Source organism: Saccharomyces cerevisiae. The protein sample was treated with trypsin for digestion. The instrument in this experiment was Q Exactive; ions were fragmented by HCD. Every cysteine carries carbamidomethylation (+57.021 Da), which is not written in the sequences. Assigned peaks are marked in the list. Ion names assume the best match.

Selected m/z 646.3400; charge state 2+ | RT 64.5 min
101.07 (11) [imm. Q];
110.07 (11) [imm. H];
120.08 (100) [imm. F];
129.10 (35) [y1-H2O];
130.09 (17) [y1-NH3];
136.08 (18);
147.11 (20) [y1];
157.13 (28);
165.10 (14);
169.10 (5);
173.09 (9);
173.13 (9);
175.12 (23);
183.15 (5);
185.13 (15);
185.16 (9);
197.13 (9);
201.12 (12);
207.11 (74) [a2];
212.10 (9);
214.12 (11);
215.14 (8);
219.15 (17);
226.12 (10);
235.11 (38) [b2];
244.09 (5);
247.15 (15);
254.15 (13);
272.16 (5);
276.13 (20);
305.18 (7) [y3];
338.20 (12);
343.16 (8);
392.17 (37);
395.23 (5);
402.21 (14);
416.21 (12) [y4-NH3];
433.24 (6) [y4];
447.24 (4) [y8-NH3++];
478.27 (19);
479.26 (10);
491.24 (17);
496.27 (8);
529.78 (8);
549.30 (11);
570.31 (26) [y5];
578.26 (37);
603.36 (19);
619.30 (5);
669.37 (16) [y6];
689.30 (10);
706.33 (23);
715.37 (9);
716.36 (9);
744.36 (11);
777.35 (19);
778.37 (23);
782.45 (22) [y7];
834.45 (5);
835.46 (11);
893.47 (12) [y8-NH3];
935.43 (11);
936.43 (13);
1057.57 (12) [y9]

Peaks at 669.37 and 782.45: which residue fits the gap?
Gap of 113.08 observed, consistent with residue mass 113.08 for leucine or isoleucine (L/I).

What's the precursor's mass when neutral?
By the relation M = (m/z − 1.00728) × 2, M is 1290.665 Da.

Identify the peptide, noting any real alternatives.
SFFQLVHQGTK
Chance of being right: 99%

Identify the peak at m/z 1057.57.
m/z 1057.57 is due to y9, that is, the last 9 residues (FQLVHQGTK), charge 1+.

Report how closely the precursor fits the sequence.
m/z (calc) = 646.3433; error = -5.1 ppm.

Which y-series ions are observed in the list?
y1, y3, y4, y5, y6, y7 and y9.